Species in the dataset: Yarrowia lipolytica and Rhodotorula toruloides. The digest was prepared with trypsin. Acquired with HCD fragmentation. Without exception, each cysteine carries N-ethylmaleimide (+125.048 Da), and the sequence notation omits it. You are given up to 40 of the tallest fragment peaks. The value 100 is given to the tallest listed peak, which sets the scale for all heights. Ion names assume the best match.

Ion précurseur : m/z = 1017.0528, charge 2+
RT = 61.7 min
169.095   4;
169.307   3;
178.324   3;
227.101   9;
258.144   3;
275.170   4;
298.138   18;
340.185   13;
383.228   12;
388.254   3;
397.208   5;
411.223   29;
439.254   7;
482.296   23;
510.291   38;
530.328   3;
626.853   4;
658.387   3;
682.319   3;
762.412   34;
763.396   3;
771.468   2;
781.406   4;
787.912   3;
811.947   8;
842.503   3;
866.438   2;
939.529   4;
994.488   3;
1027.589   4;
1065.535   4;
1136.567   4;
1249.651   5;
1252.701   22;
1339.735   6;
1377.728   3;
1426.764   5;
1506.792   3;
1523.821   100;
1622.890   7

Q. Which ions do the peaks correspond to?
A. y2 275.170; y3 388.254; y5 530.328; y6 658.387; y7 771.468; y8 842.503; y10 1027.589; y12 1252.701; y12^2+ 626.853; y13 1339.735; y14 1426.764; y15 1523.821; y15^2+ 762.412; y16 1622.890; y16^2+ 811.947; b2 169.095; b3 298.138; b4 411.223; b5 510.291; b8 781.406; y2-17 258.144; y15-17 1506.792; b8-18 763.396; a4 383.228; a5 482.296; int PE 227.101; int PEI 340.185; int PEIV 439.254

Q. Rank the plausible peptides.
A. APEIVPSSPQGQALQAAIQK
Assignment confidence: 0.99

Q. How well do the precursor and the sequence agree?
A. Expected m/z 1017.0549; deviation -2.1 ppm.